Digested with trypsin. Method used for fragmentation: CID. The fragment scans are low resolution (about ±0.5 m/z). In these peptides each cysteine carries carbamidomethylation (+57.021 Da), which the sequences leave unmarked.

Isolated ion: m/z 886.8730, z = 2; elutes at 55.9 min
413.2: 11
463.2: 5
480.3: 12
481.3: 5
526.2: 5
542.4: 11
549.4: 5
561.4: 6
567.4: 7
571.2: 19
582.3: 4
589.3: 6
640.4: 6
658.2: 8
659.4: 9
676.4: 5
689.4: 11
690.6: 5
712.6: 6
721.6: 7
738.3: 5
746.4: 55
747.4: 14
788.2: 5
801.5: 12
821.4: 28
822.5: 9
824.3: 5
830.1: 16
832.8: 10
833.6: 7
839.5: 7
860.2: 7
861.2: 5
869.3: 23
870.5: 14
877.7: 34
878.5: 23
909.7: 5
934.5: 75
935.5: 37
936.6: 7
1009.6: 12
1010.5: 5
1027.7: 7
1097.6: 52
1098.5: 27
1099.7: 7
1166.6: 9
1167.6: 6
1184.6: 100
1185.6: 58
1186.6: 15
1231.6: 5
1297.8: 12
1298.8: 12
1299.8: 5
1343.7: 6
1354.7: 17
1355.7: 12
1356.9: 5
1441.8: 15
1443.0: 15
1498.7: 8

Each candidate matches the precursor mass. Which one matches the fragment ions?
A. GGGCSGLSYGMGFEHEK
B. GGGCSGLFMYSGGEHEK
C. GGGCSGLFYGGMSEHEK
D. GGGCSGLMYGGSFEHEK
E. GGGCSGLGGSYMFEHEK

Answer: A, GGGCSGLSYGMGFEHEK. The b and y ions that match come to 20 for A, 11 for B, 11 for C, 13 for D and 12 for E.

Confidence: confident
Explained peaks: 413.2: y3, 542.4: y4, 689.4: y5, 746.4: y6, 934.5: y8, 1097.6: y9, 549.4: y9++, 1184.6: y10, 1297.8: y11, 1354.7: y12, 1441.8: y13, 721.6: y13++, 801.5: y14++, 830.1: y15++, 589.3: b7, 676.4: b8, 839.5: b9, 1231.6: b13, 1166.6: y10-H2O, 640.4: y11-H2O++, 571.2: b7-H2O, 821.4: b9-H2O, 1009.6: b11-H2O, 561.4: a7, 747.4: y6 iso1, 822.5: b9-H2O iso1, 935.5: y8 iso1, 1098.5: y9 iso1, 1185.6: y10 iso1, 1298.8: y11 iso1, 1355.7: y12 iso1, 1443.0: y13 iso1